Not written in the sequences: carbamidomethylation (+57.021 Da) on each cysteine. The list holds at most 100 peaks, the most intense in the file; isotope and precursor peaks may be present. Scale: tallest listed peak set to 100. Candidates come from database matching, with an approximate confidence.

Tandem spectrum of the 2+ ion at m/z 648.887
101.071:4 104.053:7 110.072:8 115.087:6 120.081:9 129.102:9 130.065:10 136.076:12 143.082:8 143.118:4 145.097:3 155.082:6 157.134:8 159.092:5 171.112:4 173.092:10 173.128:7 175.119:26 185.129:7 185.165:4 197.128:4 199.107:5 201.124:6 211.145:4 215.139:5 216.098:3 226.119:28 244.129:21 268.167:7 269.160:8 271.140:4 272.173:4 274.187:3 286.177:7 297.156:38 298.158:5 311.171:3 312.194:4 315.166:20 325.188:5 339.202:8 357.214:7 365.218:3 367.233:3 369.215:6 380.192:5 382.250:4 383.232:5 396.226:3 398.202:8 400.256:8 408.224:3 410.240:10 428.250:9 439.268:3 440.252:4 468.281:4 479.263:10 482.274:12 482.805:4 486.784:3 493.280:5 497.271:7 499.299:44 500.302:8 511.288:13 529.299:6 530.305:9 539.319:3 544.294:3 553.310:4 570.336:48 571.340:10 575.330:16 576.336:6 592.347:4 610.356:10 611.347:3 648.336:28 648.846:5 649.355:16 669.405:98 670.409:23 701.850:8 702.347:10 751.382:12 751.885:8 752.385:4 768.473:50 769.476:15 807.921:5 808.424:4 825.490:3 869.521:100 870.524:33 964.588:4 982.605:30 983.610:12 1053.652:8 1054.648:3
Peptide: AATALTVVAPGGLR, probability 99%
Modified residues: none
Formula: C57H101N17O17
Calculated mass: 1295.7561 Da
Bond coverage: 9 of 13
Source protein: 3-(3-hydroxy-phenyl)propionate hydroxylase, FAD/NAD(P)-binding (FRAAL2325, Q0RNB5)
Taxon: Frankia alni
Order not fixed by the main ion series: P10-L13
Assigned peaks: 869.521 (y9); 669.405 (y7); 768.473 (y8); 570.336 (y6); 499.299 (y5); 297.156 (b4-H2O); 870.524 (y9 isotope); 982.605 (y10); 226.119 (b3-H2O); 175.119 (y1); 670.409 (y7 isotope); 244.129 (b3); 315.166 (b4); 769.476 (y8 isotope); 511.288 (b6-H2O); 983.610 (y10 isotope); 482.274 (y5-NH3); 173.092 (int(AT)); 610.356 (b7-H2O); 410.240 (b5-H2O); 571.340 (y6 isotope); 428.250 (b5); 400.256 (a5); 143.082 (b2); 500.302 (y5 isotope); 157.134 (int(AL-CO)); 357.214 (int(ATAL)); 173.128 (int(TV-CO)); 286.177 (int(TAL)); 268.167 (int(VAP)); 185.129 (int(AL)); 529.299 (b6); 201.124 (int(TV)); 155.082 (int(PG)); 115.087 (a2); 215.139 (int(LT)); 325.188 (int(VAPG)); 298.158 (b4-H2O isotope); 964.588 (y10-H2O); 171.112 (int(VA)); 482.805 (y10-H2O++); 143.118 (int(VA-CO)); 197.128 (int(LT-H2O)); 553.310 (y6-NH3); 367.233 (int(VVAP)); 145.097 (int(AT-CO))

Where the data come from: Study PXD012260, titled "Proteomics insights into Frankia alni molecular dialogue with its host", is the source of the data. Material from Frankia alni ACN14a was analysed. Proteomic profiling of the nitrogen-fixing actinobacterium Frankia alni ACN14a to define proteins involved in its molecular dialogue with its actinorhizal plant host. Conditions of this sample: strain: ACN14a. Proteins were subjected to digestion with trypsin. Instrument used: Q Exactive.